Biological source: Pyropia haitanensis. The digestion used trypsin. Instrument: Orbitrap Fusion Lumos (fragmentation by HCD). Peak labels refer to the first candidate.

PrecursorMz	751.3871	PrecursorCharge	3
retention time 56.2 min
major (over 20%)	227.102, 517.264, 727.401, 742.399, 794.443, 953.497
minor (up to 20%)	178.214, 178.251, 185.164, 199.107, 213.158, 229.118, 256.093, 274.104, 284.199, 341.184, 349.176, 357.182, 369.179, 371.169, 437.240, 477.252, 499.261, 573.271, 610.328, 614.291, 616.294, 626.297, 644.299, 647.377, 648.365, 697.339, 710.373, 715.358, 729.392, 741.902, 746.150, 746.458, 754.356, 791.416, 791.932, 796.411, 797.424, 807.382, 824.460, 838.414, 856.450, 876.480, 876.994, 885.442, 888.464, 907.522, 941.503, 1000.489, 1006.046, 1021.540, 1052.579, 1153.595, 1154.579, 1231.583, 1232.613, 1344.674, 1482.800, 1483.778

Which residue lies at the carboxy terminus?
K, that is, lysine.

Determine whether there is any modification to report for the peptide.
Yes. On the peptide: deamidation on N1.

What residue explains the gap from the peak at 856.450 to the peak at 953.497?
Peak-to-peak difference 97.047; matches proline (P), residue mass 97.053.

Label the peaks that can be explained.
349.18 -> y3; 517.26 -> y5; 727.40 -> y7; 856.45 -> y8; 953.50 -> y9; 477.25 -> y9++; 1052.58 -> y10; 1153.60 -> y11; 274.10 -> b3; 573.27 -> b5; 644.30 -> b6; 885.44 -> b9; 1000.49 -> b10; 710.37 -> y7-NH3; 796.41 -> y16-NH3++; 256.09 -> b3-H2O; 369.18 -> b4-H2O; 626.30 -> b6-H2O; 697.34 -> b7-H2O; 754.36 -> b8-H2O; 199.11 -> internal PE-CO; 227.10 -> internal PE; 229.12 -> internal LD; 437.24 -> internal PEPL

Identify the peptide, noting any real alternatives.
N[Deamidated]GTIWAAGLDVTVPEPLPASDK (near certain)